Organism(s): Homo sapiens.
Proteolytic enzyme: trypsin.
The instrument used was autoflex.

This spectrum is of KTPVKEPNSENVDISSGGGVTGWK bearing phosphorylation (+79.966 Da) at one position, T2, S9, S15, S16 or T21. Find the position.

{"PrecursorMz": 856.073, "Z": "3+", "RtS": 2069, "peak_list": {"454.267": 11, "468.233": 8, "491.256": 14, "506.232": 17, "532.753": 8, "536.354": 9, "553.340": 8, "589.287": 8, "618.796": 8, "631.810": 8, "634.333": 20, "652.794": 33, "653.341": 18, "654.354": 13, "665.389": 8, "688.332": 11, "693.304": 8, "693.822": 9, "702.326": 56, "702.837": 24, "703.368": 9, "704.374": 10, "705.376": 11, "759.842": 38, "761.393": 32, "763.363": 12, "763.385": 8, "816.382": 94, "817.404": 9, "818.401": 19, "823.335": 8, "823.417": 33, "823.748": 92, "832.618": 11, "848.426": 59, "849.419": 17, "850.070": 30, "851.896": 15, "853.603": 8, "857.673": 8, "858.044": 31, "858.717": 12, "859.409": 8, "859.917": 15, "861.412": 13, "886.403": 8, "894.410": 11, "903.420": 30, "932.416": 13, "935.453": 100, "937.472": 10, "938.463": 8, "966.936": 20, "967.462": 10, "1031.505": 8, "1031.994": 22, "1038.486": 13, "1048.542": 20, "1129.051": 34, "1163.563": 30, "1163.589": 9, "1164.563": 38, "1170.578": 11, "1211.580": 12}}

The modification is on T2: KT(ph)PVKEPNSENVDISSGGGVTGWK. When tested against b5 at 634.333, y19^2 at 966.936 and y22^2 at 1129.051, the placement at T2 holds and the placement at S9 does not. The signal assigned to b12^2 at 702.326, b14^2 at 816.382 and y10 at 935.453 is compatible with T2 and not with S15. Take b14^2 at 816.382, y9 at 848.426 and y10 at 935.453: this evidence fits T2 and not S16.

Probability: 99%
Interpreted peaks: 454.267 int PVKE | 468.233 y10^2 | 491.256 y4 | 506.232 b4 | 536.354 b5-H3PO4 | 631.810 y13^2 | 634.333 b5 | 652.794 b11^2 | 653.341 b12-H3PO4^2 | 665.389 b6-H3PO4 | 693.822 b12-NH3^2 | 702.326 b12^2 | 704.374 y7 | 759.842 b13^2 | 761.393 y8 | 763.385 b6 | 816.382 b14^2 | 823.417 parent-H3PO4^3 | 823.748 parent-H3PO4^3 iso1 | 848.426 y9 | 850.070 parent-H2O^3 | 859.917 b15^2 | 894.410 b16-H2O^2 | 903.420 b16^2 | 935.453 y10 | 966.936 y19^2 | 1031.505 y11-NH3 | 1038.486 b20^2 | 1048.542 y11 | 1129.051 y22^2 | 1163.563 y12 | 1164.563 y12 iso1 | 1170.578 y23-H3PO4^2